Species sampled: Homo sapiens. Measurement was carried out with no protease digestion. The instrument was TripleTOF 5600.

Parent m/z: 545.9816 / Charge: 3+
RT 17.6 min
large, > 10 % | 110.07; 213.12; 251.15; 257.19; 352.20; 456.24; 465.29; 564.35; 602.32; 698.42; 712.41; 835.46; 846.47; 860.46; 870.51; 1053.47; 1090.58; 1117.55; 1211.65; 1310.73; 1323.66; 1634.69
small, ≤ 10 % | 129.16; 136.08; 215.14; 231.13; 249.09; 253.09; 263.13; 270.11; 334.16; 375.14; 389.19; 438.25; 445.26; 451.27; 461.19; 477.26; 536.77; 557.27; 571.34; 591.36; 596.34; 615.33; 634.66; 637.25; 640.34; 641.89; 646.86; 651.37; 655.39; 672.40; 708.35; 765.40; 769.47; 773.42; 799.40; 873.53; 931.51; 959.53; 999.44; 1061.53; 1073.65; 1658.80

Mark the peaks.
- y2, 213.12
- b2, 215.14
- b3, 352.20
- b4, 465.29
- b5, 564.35
- b6, 651.37
- b11, 1211.65
- b12, 1310.73
- b13 2+, 712.41
- b8-H2O, 835.46
- b12-H2O 2+, 646.86

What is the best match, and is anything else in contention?
TLHLVSTTKTEVIPP
Assignment confidence: confident, 99%

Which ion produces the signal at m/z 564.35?
m/z 564.35 is assigned as b5, that is, the first 5 residues (TLHLV), charge 1+.

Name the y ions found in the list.
y2.